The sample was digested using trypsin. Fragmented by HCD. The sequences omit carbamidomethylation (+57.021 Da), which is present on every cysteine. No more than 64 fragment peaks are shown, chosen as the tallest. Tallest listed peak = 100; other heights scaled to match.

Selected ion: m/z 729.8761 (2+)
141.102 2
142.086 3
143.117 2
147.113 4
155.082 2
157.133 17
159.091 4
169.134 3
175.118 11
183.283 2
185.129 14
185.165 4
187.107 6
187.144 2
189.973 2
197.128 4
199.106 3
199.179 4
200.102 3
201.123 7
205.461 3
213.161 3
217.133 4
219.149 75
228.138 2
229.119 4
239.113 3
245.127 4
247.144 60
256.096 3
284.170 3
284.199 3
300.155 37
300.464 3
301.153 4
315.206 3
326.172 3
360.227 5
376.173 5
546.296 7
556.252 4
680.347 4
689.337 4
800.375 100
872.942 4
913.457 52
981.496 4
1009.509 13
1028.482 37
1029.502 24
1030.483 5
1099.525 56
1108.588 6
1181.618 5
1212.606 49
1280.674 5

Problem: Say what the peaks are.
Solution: 175.118 [y1 +R] | 556.252 [y4 +MSY] | 800.375 [y6 +PF] | 913.457 [y7 +L] | 1028.482 [y8 +D] | 1099.525 [y9 +A] | 1212.606 [y10 +I] | 247.144 [b2 +FV] | 360.227 [b3 +I] | 546.296 [b5 +AD] | 219.149 [a2] | 157.133 [int(IA-CO)] | 185.129 [int(IA)] | 185.165 [int(VI-CO)] | 201.123 [int(DL-CO)] | 213.161 [int(VI)] | 217.133 [int(PF-CO)] | 229.119 [int(DL)] | 245.127 [int(PF)] | 300.155 [int(IAD)] | 326.172 [int(DLP)]

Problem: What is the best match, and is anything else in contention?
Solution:
  FVIADLPFMSYR | 0.99